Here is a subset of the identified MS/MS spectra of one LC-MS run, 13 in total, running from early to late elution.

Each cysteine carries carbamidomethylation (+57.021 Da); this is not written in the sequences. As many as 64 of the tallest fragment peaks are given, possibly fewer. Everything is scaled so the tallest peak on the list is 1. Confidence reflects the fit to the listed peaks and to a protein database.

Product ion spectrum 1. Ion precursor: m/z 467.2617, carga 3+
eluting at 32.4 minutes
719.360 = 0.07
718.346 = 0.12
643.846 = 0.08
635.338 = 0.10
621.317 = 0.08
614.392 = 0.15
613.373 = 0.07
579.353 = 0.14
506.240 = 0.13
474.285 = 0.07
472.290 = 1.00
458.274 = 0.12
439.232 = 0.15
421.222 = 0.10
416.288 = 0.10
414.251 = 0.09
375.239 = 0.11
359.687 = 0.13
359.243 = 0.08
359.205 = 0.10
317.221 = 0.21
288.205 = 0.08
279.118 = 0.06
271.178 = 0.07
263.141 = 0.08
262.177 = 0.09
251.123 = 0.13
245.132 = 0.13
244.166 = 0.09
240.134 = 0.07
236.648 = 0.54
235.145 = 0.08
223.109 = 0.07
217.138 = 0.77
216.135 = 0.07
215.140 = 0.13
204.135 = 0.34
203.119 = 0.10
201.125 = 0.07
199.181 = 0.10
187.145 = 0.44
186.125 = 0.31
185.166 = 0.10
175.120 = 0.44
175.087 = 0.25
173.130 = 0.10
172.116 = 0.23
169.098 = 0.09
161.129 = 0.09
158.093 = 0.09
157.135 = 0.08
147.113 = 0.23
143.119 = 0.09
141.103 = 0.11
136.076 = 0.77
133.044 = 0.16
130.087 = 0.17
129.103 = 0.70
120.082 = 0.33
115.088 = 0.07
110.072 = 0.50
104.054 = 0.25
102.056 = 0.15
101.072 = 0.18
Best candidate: LTRLEEGQNALR
ID confidence: 99%
Elemental formula: C58H102N20O20
Calculated monoisotopic mass: 1398.7579 Da
Backbone bonds with an ion: 7 of 11
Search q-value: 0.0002
Measured neutral mass: 1398.763 Da
Fragment ions: 101.072: imm(Q), 102.056: imm(E), 158.093: y1-NH3, 175.120: y1, 186.125: b3 2+, 187.145: a2, 215.140: b2, 271.178: y2-NH3, 288.205: y2, 359.243: y3, 613.373: b5, 635.338: y11-NH3 2+, 643.846: y11 2+

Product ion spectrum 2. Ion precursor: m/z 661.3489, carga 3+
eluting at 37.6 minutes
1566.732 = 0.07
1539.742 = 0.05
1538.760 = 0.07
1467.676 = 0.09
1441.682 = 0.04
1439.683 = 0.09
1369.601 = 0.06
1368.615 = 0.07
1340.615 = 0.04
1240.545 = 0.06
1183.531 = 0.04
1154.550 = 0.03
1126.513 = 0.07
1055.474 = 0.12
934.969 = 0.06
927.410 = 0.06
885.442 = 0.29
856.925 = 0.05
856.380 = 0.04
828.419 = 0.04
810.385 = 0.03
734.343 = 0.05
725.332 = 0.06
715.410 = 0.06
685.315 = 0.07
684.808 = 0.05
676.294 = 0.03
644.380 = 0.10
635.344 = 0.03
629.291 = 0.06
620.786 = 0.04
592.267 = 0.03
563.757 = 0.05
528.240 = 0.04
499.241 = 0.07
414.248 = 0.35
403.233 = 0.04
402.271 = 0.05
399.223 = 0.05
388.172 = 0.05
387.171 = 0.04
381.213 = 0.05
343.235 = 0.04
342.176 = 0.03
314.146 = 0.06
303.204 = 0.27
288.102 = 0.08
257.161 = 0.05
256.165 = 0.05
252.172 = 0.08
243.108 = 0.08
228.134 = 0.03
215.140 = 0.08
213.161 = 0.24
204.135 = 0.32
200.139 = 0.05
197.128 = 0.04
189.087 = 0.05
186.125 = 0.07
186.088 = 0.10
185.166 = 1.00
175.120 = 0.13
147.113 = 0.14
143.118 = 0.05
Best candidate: IVGGGGGGRPEMAQAGGQVVGK
ID confidence: 90%
Elemental formula: C82H140N28O27S
Calculated monoisotopic mass: 1981.0163 Da
Backbone bonds with an ion: 10 of 21
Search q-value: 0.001
Organism: Kuenenia stuttgartiensis
Measured neutral mass: 1981.025 Da
Fragment ions: 147.113: y1, 185.166: a2, 186.088: int GQ, 186.125: y2-H2O, 200.139: int QV-CO, 204.135: y2, 213.161: b2, 228.134: int QV, 243.108: int GGQ, 252.172: b3-H2O, 256.165: int VVG, 303.204: y3, 314.146: int QAGG, 342.176: int GGQV, 402.271: y4, 644.380: y7, 715.410: y8, 828.419: y18 2+, 856.925: y19 2+, 885.442: y20 2+, 934.969: y21 2+

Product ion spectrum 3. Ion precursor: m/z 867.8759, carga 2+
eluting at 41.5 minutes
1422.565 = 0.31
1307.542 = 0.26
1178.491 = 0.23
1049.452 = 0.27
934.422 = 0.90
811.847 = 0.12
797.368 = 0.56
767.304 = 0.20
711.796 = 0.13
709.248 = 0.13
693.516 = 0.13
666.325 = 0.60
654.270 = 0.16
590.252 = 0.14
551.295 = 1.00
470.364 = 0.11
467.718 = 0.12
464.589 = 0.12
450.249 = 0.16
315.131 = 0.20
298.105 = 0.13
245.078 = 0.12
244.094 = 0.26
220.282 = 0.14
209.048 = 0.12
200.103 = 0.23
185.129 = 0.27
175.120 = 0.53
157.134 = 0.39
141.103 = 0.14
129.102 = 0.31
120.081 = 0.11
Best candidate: LAQDEEDHMDTFQR
ID confidence: 99%
Elemental formula: C71H107N21O28S
Calculated monoisotopic mass: 1733.7315 Da
Backbone bonds with an ion: 11 of 13
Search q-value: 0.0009
Organism: Kuenenia stuttgartiensis
Measured neutral mass: 1733.737 Da
Fragment ions: 120.081: imm(F), 157.134: a2, 175.120: y1, 185.129: b2, 200.103: int AQ, 244.094: int QD, 245.078: int DE, 315.131: int AQD, 450.249: y3, 467.718: y7 2+, 551.295: y4, 654.270: y10 2+, 666.325: y5, 711.796: y11 2+, 767.304: y12-NH3 2+, 797.368: y6, 934.422: y7, 1049.452: y8, 1178.491: y9, 1307.542: y10, 1422.565: y11

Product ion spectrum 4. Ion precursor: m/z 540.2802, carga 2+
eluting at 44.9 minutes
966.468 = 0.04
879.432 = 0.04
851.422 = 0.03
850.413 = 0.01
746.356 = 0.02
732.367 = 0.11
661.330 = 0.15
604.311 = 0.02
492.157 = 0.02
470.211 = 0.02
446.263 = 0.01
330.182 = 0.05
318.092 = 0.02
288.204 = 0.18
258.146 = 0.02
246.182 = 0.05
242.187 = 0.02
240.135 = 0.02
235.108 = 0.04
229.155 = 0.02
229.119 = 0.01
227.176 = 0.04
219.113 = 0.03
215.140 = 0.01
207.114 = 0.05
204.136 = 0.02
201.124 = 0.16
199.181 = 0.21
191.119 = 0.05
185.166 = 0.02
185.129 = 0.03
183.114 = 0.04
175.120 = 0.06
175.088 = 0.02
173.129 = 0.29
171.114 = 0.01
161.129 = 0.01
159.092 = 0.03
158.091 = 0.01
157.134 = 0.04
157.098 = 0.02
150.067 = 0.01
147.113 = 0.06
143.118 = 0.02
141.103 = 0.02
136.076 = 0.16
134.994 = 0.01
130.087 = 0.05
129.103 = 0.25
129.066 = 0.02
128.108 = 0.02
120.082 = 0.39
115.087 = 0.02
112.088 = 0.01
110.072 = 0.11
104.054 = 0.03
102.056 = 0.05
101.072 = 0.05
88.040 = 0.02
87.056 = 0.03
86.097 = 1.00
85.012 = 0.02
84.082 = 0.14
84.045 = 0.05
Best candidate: ISFAGGGSDLR
ID confidence: 99%
Elemental formula: C46H74N14O16
Calculated monoisotopic mass: 1078.5407 Da
Backbone bonds with an ion: 7 of 10
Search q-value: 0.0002
Organism: Kuenenia stuttgartiensis
Measured neutral mass: 1078.546 Da
Fragment ions: 86.097: imm(L/I), 88.040: imm(D), 101.072: int AG-CO, 112.088: imm(R-NH3), 120.082: imm(F), 129.066: int AG, 158.091: y1-NH3, 173.129: a2, 175.120: y1, 183.114: b2-H2O, 191.119: int FA-CO, 201.124: b2, 207.114: int SF-CO, 219.113: int FA, 229.119: int DL, 235.108: int SF, 288.204: y2, 330.182: b3-H2O, 604.311: y6, 661.330: y7, 732.367: y8, 879.432: y9, 966.468: y10

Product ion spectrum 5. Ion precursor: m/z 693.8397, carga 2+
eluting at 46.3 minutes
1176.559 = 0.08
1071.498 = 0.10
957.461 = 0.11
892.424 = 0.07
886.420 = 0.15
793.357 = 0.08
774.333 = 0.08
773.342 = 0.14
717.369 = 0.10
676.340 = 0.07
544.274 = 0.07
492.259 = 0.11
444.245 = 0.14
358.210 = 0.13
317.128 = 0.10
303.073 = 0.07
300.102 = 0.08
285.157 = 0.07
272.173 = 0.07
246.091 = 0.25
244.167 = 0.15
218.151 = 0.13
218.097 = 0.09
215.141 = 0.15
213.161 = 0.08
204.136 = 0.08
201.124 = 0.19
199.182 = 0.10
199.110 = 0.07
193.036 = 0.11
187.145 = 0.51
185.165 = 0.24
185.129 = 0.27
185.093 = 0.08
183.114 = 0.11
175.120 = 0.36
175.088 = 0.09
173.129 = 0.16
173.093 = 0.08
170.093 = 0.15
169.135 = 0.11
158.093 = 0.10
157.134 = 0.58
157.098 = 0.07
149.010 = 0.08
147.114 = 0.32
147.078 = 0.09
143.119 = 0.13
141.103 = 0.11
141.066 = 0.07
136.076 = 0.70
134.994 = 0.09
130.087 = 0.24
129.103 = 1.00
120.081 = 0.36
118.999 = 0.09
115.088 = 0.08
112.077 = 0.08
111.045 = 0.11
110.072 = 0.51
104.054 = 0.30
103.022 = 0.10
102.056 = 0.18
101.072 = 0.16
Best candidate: AIMNALNDADNPK
ID confidence: 99%
Elemental formula: C57H95N17O21S
Calculated monoisotopic mass: 1385.6609 Da
Backbone bonds with an ion: 9 of 12
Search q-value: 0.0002
Organism: Kuenenia stuttgartiensis
Measured neutral mass: 1385.665 Da
Fragment ions: 104.054: imm(M), 129.103: y1-H2O, 130.087: y1-NH3, 147.114: y1, 157.134: a2, 185.129: b2, 244.167: y2, 317.128: int MNA, 358.210: y3, 544.274: y5, 773.342: y7, 886.420: y8, 957.461: y9, 1071.498: y10

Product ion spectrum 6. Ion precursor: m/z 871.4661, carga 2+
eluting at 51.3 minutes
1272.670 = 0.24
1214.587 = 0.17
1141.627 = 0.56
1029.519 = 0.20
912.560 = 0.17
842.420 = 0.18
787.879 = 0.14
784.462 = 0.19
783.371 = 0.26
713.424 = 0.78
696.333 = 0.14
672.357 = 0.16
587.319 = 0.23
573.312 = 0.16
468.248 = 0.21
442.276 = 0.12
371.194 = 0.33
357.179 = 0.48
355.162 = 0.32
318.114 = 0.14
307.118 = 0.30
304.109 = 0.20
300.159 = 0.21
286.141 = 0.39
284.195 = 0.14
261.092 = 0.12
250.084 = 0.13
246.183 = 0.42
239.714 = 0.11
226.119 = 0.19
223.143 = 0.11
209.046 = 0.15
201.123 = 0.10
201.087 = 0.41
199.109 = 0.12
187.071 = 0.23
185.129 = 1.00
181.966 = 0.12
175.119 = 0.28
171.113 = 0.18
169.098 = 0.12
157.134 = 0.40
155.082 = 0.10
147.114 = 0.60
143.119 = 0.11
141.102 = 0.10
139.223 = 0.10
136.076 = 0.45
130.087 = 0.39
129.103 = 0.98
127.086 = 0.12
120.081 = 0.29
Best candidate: IAVDAMGGDKAPQEIVK
ID confidence: 99%
Elemental formula: C75H128N20O25S
Calculated monoisotopic mass: 1740.9080 Da
Backbone bonds with an ion: 10 of 16
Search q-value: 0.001
Organism: Kuenenia stuttgartiensis
Measured neutral mass: 1740.918 Da
Fragment ions: 129.103: y1-H2O, 130.087: y1-NH3, 147.114: y1, 157.134: a2, 185.129: b2, 246.183: y2, 284.195: b3, 286.141: int AVD, 318.114: int DAM, 355.162: int PQE, 357.179: int AVDA, 371.194: int QEI, 468.248: int PQEI, 672.357: y13 2+, 713.424: y6, 784.462: y7, 912.560: y8, 1029.519: b11, 1141.627: y11, 1272.670: y12

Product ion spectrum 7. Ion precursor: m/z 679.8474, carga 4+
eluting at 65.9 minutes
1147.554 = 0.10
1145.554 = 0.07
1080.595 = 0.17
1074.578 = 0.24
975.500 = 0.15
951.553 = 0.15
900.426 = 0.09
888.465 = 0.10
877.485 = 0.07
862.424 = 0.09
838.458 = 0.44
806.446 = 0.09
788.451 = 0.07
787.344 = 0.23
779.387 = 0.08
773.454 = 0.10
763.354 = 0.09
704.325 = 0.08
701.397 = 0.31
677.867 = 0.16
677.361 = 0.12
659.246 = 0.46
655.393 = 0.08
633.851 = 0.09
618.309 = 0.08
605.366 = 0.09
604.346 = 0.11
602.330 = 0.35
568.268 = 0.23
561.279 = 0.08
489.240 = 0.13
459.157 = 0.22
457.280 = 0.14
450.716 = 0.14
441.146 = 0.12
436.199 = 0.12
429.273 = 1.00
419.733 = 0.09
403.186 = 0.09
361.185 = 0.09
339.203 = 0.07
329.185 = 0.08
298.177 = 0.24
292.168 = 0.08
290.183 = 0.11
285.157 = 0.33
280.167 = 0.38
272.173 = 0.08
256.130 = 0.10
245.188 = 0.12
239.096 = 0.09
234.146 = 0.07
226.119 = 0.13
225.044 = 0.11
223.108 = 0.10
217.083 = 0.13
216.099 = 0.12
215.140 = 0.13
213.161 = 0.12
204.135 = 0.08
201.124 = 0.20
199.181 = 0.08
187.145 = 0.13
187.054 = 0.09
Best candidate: KSQIFTTAEDNQSSVEIHVLQGER
ID confidence: 99%
Elemental formula: C115H186N34O42
Calculated monoisotopic mass: 2715.3464 Da
Backbone bonds with an ion: 15 of 23
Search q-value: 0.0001
Organism: Kuenenia stuttgartiensis
Measured neutral mass: 2715.360 Da
Fragment ions: 329.185: int SQI, 361.185: y3, 403.186: int TTAE, 419.733: y7 2+, 457.280: b4, 489.240: y4, 561.279: b10 2+, 602.330: y5, 604.346: b5, 618.309: b11 2+, 633.851: y11 2+, 677.361: y12 2+, 677.867: y12 2+ 13C, 701.397: y6, 806.446: b7, 838.458: y7, 877.485: b8, 951.553: y8, 1080.595: y9

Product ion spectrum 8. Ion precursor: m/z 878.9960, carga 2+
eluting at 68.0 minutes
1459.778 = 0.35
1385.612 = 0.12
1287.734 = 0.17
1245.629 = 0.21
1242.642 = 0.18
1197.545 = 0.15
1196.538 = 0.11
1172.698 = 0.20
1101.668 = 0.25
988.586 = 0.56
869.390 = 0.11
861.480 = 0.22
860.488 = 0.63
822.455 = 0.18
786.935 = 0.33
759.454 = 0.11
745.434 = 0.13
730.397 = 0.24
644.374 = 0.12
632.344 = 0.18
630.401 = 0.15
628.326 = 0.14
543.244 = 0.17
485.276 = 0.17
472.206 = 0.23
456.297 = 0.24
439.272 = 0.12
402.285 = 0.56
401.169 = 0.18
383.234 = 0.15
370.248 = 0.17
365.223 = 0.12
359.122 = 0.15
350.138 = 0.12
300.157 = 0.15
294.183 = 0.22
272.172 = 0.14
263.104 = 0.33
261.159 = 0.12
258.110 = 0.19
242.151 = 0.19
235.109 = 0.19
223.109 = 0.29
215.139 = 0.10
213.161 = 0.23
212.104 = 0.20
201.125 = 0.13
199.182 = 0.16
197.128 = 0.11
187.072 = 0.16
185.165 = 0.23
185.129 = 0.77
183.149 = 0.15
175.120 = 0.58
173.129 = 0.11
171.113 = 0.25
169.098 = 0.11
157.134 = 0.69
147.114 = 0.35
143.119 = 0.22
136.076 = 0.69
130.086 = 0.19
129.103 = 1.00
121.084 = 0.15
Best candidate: IAIGDDALKTELDKVR
ID confidence: 99%
Elemental formula: C76H133N21O26
Calculated monoisotopic mass: 1755.9731 Da
Backbone bonds with an ion: 11 of 15
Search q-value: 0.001
Organism: Kuenenia stuttgartiensis
Measured neutral mass: 1755.977 Da
Fragment ions: 157.134: a2, 175.120: y1, 185.129: b2, 242.151: int AIG, 300.157: int DAL, 359.122: int GDDA, 401.169: int IGDD, 402.285: y3, 630.401: y5, 644.374: y11 2+, 730.397: y13 2+, 786.935: y14 2+, 822.455: y15 2+, 860.488: y7, 988.586: y8, 1101.668: y9, 1172.698: y10, 1287.734: y11, 1459.778: y13

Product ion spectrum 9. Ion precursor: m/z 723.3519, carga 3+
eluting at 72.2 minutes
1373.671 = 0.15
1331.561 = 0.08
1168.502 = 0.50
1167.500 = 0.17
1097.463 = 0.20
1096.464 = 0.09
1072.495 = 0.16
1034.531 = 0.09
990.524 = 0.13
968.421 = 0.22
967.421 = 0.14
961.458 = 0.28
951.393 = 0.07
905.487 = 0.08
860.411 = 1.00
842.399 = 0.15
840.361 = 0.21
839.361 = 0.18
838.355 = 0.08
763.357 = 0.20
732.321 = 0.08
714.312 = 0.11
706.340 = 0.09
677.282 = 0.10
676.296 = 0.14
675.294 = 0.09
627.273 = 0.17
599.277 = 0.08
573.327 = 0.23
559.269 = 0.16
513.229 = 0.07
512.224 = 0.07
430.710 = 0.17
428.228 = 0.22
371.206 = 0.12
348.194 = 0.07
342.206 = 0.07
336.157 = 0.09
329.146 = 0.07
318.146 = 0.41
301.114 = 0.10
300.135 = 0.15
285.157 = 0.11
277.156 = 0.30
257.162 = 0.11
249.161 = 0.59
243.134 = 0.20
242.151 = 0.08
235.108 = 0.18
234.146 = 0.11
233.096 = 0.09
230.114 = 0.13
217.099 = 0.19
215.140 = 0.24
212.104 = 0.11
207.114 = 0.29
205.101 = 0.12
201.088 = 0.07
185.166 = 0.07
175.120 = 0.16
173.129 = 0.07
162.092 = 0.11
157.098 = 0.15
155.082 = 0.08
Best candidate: FSTMAGTVGGGLQTPGFMGHSK
ID confidence: 99%
Elemental formula: C94H146N26O29S2
Calculated monoisotopic mass: 2167.0190 Da
Backbone bonds with an ion: 11 of 21
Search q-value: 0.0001
Organism: Kuenenia stuttgartiensis
Measured neutral mass: 2167.034 Da
Fragment ions: 207.114: a2, 212.104: int AGT-H2O, 217.099: b2-H2O, 230.114: int AGT, 234.146: y2, 235.108: b2, 285.157: int GGGL, 318.146: b3-H2O, 336.157: b3, 371.206: y3, 428.228: y4, 430.710: y8 2+, 559.269: y5, 627.273: int PGFMGH, 706.340: y6, 763.357: y7, 842.399: y8-H2O, 860.411: y8, 961.458: y9, 1072.495: y10-NH3, 1373.671: y14

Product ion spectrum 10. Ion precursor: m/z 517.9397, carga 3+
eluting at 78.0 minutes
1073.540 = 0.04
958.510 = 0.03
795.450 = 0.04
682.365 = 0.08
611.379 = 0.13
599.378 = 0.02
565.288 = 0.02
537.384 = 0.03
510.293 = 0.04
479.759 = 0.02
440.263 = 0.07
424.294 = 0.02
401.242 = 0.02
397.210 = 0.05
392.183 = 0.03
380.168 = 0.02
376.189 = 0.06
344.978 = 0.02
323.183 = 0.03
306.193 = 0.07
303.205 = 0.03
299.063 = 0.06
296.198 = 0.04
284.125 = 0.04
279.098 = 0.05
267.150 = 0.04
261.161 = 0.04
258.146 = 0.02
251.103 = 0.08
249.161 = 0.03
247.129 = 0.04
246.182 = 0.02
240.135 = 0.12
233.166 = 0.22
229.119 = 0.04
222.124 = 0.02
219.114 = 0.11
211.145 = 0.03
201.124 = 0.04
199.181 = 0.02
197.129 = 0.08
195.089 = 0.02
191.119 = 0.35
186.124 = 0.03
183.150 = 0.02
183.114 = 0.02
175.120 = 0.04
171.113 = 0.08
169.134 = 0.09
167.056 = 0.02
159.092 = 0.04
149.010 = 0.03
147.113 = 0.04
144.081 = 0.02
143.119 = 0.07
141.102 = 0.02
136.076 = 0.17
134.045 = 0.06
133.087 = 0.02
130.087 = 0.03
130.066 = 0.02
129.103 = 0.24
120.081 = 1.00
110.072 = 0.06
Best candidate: AFFIDYINQHGKV
ID confidence: 99%
Elemental formula: C74H106N18O19
Calculated monoisotopic mass: 1550.7882 Da
Backbone bonds with an ion: 8 of 12
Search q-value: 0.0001
Organism: Kuenenia stuttgartiensis
Measured neutral mass: 1550.797 Da
Fragment ions: 110.072: imm(H), 120.081: imm(F), 136.076: imm(Y), 186.124: int GK, 191.119: a2, 195.089: int HG, 201.124: int ID-CO, 219.114: b2, 229.119: int ID, 233.166: int FI-CO, 246.182: y2, 251.103: int DY-CO, 261.161: int FI, 279.098: int DY, 303.205: y3, 323.183: int HGK, 376.189: int FID, 380.168: int NQH, 392.183: int IDY, 440.263: y4, 479.759: y8 2+, 682.365: y6, 795.450: y7, 958.510: y8, 1073.540: y9

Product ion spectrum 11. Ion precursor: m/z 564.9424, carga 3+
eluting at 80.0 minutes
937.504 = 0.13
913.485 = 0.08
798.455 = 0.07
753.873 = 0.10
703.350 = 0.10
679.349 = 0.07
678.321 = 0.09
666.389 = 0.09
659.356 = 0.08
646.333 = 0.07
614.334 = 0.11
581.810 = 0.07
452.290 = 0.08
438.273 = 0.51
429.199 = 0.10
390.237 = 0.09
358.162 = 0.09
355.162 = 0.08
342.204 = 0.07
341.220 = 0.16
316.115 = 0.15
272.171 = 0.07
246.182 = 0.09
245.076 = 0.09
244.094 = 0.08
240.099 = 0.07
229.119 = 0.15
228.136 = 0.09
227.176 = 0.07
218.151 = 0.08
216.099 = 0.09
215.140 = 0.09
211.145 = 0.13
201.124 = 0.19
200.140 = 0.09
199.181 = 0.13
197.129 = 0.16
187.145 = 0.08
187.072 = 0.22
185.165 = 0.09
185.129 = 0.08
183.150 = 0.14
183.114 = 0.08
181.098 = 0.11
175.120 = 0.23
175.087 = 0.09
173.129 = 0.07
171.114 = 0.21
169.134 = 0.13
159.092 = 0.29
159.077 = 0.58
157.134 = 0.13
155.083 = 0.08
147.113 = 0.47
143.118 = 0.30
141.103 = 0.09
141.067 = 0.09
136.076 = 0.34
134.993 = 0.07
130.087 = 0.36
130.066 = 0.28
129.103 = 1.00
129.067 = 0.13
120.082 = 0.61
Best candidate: DATNEALRDWMGSVK
ID confidence: 99%
Elemental formula: C71H113N21O25S
Calculated monoisotopic mass: 1691.7937 Da
Backbone bonds with an ion: 7 of 14
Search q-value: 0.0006
Organism: Kuenenia stuttgartiensis
Measured neutral mass: 1691.805 Da
Fragment ions: 129.103: y1-H2O, 130.087: y1-NH3, 147.113: y1, 159.077: a2, 159.092: imm(W), 187.072: b2, 246.182: y2, 390.237: y4, 581.810: y10 2+, 646.333: y11 2+, 703.350: y12 2+, 753.873: y13 2+

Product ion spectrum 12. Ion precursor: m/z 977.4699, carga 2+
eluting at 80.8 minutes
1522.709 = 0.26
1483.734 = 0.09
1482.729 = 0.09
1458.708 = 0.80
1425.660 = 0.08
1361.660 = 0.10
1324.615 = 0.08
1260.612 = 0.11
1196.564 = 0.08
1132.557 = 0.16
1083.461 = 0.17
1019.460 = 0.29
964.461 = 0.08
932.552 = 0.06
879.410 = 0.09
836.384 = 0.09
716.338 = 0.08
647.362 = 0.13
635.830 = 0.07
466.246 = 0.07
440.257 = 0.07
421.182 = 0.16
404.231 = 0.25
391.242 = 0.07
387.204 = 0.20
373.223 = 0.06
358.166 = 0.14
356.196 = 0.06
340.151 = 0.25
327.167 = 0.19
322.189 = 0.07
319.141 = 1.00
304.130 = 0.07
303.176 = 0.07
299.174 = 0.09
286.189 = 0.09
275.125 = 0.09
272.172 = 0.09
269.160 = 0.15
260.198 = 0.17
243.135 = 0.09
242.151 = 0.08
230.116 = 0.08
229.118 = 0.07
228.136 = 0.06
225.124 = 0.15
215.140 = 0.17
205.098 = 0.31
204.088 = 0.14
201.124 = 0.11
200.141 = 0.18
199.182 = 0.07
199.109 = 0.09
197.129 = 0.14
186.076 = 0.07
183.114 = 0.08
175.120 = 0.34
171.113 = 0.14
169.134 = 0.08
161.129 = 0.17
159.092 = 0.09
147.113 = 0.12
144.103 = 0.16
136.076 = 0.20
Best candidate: FGNIPTGAIGM[Oxidation]YSYYQR
ID confidence: 99%
Elemental formula: C89H128N22O26S
Calculated monoisotopic mass: 1952.9091 Da
Backbone bonds with an ion: 12 of 16
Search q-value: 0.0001
Organism: Kuenenia stuttgartiensis
Measured neutral mass: 1952.925 Da
Fragment ions: 136.076: imm(Y), 175.120: y1, 205.098: b2, 230.116: int TGA, 242.151: int GAI, 299.174: int GAIG, 303.176: y2, 319.141: b3, 327.167: int PTGA, 466.246: y3, 716.338: y5, 879.410: y6, 1019.460: y8-CH4SO, 1083.461: y8, 1196.564: y9, 1260.612: y11-CH4SO, 1324.615: y11, 1361.660: y12-CH4SO, 1425.660: y12, 1458.708: y13-CH4SO, 1522.709: y13

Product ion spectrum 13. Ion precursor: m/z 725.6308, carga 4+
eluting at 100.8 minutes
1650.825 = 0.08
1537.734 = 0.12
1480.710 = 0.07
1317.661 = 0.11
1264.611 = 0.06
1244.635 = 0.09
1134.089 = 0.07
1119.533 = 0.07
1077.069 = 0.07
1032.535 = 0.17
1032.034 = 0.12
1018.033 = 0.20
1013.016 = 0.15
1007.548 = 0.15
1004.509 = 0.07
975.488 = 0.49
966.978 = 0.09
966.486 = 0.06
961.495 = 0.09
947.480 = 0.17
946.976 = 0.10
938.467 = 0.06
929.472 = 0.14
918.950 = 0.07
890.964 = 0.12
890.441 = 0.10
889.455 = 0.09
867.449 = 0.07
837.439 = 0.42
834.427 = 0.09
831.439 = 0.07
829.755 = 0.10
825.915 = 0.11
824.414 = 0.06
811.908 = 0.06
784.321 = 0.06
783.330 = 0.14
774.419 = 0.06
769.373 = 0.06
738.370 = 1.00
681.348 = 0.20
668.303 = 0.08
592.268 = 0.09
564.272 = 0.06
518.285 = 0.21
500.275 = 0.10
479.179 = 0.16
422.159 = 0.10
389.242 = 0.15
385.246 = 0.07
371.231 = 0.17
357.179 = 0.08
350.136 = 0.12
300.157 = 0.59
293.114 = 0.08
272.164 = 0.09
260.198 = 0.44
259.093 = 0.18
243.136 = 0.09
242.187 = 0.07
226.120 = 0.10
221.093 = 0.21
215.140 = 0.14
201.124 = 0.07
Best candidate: LGELGYNKEDIIRFEDGIVGYEELK
ID confidence: 90%
Elemental formula: C131H203N31O43
Calculated monoisotopic mass: 2898.4651 Da
Backbone bonds with an ion: 17 of 24
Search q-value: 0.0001
Organism: Kuenenia stuttgartiensis
Measured neutral mass: 2898.494 Da
Fragment ions: 215.140: int EL-CO, 221.093: int GY, 242.187: y2-H2O, 243.136: int EL, 259.093: int EE, 260.198: y2, 272.164: a3, 293.114: int YE, 300.157: b3, 350.136: int GYE, 357.179: int GELG, 371.231: y3-H2O, 389.242: y3, 422.159: int YEE, 479.179: int GYEE, 500.275: y4-H2O, 518.285: y4, 681.348: y5, 738.370: y6, 829.755: y21 3+, 837.439: y7, 867.449: y22 3+, 889.455: b15 2+, 929.472: y24 3+, 938.467: b16-NH3 2+, 946.976: b16 2+, 947.480: b16 2+ 13C, 966.486: b17-H2O 2+, 966.978: b17-NH3 2+, 975.488: b17 2+, 1004.509: b9, 1007.548: y9, 1013.016: y17 2+, 1032.034: b18 2+, 1032.535: b18 2+ 13C, 1077.069: y18 2+, 1119.533: b10, 1134.089: y19 2+

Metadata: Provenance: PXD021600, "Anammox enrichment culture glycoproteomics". Species in the dataset: Candidatus Kuenenia stuttgartensis and Candidatus Brocadia sapporoensis. Bead-beating lysis, TCA precipitation, reduction/alkylation, trypsin digestion, HLB desalting, optional ZIC glycopeptide enrichment or in-gel digestion; nanoLC C18 on Q Exactive Plus, DDA top10 (MS2 17K or 140K resolution). Experimental condition: material: enrichment culture biomass. Enzymatic digestion was performed using trypsin. Fragmentation by HCD.